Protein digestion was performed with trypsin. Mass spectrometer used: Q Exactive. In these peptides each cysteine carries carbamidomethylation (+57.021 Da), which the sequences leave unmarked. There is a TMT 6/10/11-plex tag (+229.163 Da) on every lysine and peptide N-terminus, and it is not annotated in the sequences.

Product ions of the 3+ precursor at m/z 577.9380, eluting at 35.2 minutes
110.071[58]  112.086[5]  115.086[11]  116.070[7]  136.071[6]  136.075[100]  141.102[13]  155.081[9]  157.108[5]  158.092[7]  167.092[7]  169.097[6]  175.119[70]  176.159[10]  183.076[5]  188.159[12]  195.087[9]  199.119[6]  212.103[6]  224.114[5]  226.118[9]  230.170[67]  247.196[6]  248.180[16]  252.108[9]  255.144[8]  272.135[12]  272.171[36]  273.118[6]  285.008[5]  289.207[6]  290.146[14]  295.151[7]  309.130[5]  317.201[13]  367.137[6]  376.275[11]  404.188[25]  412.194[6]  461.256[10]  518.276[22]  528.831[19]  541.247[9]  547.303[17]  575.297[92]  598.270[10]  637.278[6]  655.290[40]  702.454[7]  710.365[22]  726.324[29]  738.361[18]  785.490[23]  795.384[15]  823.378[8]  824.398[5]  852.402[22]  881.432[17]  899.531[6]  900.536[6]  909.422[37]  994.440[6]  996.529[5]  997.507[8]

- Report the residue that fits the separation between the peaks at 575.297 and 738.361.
  The gap amounts to 163.064; the matching residue is tyrosine (Y) at residue mass 163.063.

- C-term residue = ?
  It is arginine (R).

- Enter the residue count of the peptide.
  The peptide has 18 residues.

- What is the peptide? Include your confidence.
  SSGGGYGGGPAGGHGGN[Deamidated]R
Certainty: 98%

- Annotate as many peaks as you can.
  175.119 → y1
290.146 → y2
404.188 → y4
541.247 → y5
598.270 → y6
655.290 → y7
726.324 → y8
823.378 → y9
412.194 → y9²⁺
994.440 → y12
317.201 → b1
461.256 → b3
518.276 → b4
575.297 → b5
738.361 → b6
795.384 → b7
852.402 → b8
909.422 → b9
157.108 → y1-H2O
158.092 → y1-NH3
272.135 → y2-H2O
273.118 → y2-NH3
289.207 → a1
547.303 → a5
710.365 → a6
881.432 → a9
141.102 → int PA-CO
155.081 → int GP
167.092 → int GH-CO
169.097 → int PA
195.087 → int GH
212.103 → int GGP
226.118 → int GPA
252.108 → int GGH
309.130 → int GGHG
367.137 → int HGGN[Deamidated]
110.071 → immonium H
112.086 → immonium R-NH3
136.075 → immonium Y
230.170 → tag ion

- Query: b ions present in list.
  b1, b3, b4, b5, b6, b7, b8 and b9.